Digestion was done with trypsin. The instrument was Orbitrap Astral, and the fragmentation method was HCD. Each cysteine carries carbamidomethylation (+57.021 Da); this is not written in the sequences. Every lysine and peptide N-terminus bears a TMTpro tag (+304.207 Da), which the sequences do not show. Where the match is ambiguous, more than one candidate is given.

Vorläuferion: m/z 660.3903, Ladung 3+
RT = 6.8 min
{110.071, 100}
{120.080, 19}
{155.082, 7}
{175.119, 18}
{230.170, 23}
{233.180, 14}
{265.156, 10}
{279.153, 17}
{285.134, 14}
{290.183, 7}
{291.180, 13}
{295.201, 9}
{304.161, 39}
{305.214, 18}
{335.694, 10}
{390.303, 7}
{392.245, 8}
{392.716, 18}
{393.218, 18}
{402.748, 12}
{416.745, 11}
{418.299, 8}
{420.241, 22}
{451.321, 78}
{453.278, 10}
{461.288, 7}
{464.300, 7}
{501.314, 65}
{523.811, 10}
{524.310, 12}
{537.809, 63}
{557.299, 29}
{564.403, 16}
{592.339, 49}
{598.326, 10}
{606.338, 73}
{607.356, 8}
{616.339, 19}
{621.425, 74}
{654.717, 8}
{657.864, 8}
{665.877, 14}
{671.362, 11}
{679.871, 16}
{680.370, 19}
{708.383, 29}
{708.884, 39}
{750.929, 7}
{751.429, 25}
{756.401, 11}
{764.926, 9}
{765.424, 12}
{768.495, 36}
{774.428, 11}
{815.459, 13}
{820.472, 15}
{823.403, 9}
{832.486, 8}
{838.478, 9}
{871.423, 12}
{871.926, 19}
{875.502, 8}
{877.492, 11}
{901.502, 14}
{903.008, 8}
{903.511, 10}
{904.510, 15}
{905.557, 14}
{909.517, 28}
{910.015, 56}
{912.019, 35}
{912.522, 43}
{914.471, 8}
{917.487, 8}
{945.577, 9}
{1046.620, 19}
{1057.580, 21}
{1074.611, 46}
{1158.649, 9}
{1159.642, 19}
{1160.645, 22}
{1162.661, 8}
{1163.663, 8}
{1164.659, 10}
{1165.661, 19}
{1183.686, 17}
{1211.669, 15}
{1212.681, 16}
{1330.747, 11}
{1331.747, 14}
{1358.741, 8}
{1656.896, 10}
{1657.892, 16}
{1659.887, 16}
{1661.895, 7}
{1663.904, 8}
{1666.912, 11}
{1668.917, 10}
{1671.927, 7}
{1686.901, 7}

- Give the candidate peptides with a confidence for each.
  IREEIEHFGIK
Confidence in the match: almost certain

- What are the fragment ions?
  imm. H (110.071), imm. F (120.080), tag ion (305.214), a1 (390.303), b4^2 (416.745), b1 (418.299), y1 (451.321), y5^2 (453.278), b6^2 (537.809), y2 (564.403), b7^2 (606.338), y3 (621.425), precursor-NH3^3 (654.717), b8-NH3^2 (671.362), b8^2 (679.871), b8^2 isotope (680.370), b9^2 (708.383), b9^2 isotope (708.884), b10^2 (764.926), b10^2 isotope (765.424), y4 (768.495), b4-NH3 (815.459), b4 (832.486), y5 (905.557), b5 (945.577), a6 (1046.620), b6-NH3 (1057.580), b6 (1074.611), b7 (1211.669), b7 isotope (1212.681), a8 (1330.747), a8 isotope (1331.747), b8 (1358.741)

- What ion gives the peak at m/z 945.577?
  m/z 945.577 corresponds to b5, i.e. the first 5 residues (IREEI), charge 1+.